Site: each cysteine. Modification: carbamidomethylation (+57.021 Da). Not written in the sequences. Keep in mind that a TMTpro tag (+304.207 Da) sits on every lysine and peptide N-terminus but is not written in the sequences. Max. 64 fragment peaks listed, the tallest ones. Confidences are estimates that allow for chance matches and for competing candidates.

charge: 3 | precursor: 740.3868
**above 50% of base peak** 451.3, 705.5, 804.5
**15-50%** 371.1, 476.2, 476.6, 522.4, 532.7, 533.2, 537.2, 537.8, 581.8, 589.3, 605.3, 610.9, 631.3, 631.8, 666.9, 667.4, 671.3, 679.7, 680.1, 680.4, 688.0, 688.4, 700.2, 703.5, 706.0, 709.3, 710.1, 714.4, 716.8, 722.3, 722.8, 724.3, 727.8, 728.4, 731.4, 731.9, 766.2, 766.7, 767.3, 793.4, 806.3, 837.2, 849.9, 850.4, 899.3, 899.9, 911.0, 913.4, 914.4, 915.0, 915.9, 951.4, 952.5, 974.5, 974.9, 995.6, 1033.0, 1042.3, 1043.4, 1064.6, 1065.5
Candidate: IDAAEFLLEFGGDHQPR (confidence 0.99)
Monoisotopic mass: 2218.1343 Da
Mass error: +1.9 ppm
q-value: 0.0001
Source protein: Putative signal transduction protein containing Nacht domain (KY5_7275c, A0A291QLF7)
Order taken from the database: I1-D2, A3-E5, G12-D13, P16-R17
Assigned peaks: 533.2 -> b2 | 537.2 -> y4 | 589.3 -> b8 2+ | 709.3 -> y6 | 766.2 -> y7 | 804.5 -> b5 | 911.0 -> b14 2+ | 913.4 -> y8 | 951.4 -> b6 | 952.5 -> b6 13C | 974.9 -> b15 2+ | 1042.3 -> y9 | 1064.6 -> b7

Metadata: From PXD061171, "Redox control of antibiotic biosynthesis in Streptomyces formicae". The sample originates from Streptomyces formicae. Proteins were cut into peptides with trypsin. Spectra were acquired by CID fragmentation; the instrument was Orbitrap Eclipse. Fragment tolerance: 0.5 m/z.